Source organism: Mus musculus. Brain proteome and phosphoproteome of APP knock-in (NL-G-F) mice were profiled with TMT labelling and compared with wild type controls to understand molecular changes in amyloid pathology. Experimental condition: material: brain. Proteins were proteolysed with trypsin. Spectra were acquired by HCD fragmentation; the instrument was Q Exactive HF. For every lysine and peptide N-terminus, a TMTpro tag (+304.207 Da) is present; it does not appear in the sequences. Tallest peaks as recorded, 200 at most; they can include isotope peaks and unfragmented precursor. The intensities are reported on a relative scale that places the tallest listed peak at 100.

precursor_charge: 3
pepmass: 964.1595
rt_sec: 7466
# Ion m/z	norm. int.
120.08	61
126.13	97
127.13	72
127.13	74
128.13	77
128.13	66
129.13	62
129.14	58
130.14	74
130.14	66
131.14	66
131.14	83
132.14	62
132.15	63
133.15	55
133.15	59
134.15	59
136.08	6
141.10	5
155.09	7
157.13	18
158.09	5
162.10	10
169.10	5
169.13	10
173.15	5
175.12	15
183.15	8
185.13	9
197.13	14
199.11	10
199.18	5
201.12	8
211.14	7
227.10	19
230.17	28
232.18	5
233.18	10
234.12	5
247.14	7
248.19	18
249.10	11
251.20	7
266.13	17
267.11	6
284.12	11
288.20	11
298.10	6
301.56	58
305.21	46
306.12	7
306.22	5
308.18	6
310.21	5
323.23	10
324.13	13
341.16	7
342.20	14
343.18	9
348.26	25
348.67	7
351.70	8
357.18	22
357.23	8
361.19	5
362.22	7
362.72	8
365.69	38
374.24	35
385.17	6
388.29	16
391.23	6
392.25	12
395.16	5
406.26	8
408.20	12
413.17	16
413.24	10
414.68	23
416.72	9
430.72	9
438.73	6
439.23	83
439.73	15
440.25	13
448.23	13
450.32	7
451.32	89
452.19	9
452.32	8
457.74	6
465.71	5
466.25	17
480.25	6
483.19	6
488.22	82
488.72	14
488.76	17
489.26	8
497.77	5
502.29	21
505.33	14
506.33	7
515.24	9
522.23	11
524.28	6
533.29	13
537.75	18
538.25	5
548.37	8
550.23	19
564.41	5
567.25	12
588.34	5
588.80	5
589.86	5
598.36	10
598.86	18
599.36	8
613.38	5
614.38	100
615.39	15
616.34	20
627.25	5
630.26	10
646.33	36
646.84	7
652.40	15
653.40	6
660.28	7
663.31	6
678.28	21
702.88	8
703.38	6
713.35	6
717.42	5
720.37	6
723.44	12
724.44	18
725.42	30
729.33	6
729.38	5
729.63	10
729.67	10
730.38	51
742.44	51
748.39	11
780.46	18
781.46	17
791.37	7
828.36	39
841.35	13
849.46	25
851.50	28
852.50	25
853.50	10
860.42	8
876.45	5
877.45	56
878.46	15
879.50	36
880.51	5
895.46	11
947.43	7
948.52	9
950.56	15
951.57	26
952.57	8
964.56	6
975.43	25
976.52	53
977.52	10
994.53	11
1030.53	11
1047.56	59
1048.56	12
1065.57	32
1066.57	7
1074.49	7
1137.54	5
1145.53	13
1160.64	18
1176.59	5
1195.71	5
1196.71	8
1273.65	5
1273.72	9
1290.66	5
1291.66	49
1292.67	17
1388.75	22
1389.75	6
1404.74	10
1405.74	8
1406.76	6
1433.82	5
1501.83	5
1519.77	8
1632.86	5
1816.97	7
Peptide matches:
#1 S[+79.9663]QNNFVAILDLPEGEHQYK [secure]
Calculated mass: 2889.4559 Da | Share of listed intensity explained: 64% | Cleavages seen: 13 of 18 | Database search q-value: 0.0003 | Neutral mass: 2889.457 Da | Order not shown by the fragments: S1-N4, P12-E13, G14-E15
Annotation: immonium F (120.08) | reporter ion (126.13) | reporter ion (127.13) | reporter ion (127.13) | reporter ion (128.13) | reporter ion (128.13) | reporter ion (129.13) | reporter ion (129.14) | reporter ion (130.14) | reporter ion (130.14) | reporter ion (131.14) | reporter ion (131.14) | reporter ion (132.14) | reporter ion (132.15) | reporter ion (133.15) | reporter ion (133.15) | reporter ion (134.15) | immonium Y (136.08) | int(AI-CO) (157.13) | int(LP-CO) (183.15) | int(AI) (185.13) | int(PE-CO) (199.11) | int(LP) (211.14) | int(PE) (227.10) | int(FV) (247.14) | int(EH-H2O) (249.10) | int(HQ) (266.13) | int(EH) (267.11) | int(PEG) (284.12) | cleaved tag (305.21) | int(GEH-H2O) (306.12) | cleaved tag+i (306.22) | int(GEH) (324.13) | int(ILD) (342.20) | int(NFV) (361.19) | int(PEGE) (413.17) | int(AILD) (413.24) | y4²⁺ (440.25) | y1 (451.32) | int(GEHQ) (452.19) | y1+i (452.32) | b2-H3PO4 (502.29) | y6-H2O²⁺ (524.28) | y6²⁺ (533.29) | int(PEGEH) (550.23) | y7-H2O²⁺ (588.80) | y2 (614.38) | y2+i (615.39) | b3-H3PO4 (616.34) | y8²⁺ (646.33) | y8²⁺+i (646.84) | int(PEGEHQ) (678.28) | y9²⁺ (702.88) | y9²⁺+i (703.38) | y3-H2O (724.44) | y3-NH3 (725.42) | b4-H3PO4 (730.38) | y3 (742.44) | b4 (828.36) | b5-H3PO4 (877.45) | b5-H3PO4+i (878.46) | y4 (879.50) | y4+i (880.51) | a5 (947.43) | b5 (975.43) | b6-H3PO4 (976.52) | b6-H3PO4+i (977.52) | b7-H3PO4 (1047.56) | b7-H3PO4+i (1048.56) | y6 (1065.57) | y6+i (1066.57) | b6 (1074.49) | b7 (1145.53) | b8-H3PO4 (1160.64) | y7-H2O (1176.59) | y8-H2O (1273.65) | b9-H3PO4 (1273.72) | y8 (1291.66) | y8+i (1292.67) | b10-H3PO4 (1388.75) | b10-H3PO4+i (1389.75) | y9 (1404.74) | y9+i (1405.74) | b11-H3PO4 (1501.83) | y10 (1519.77) | y11 (1632.86) | y13 (1816.97)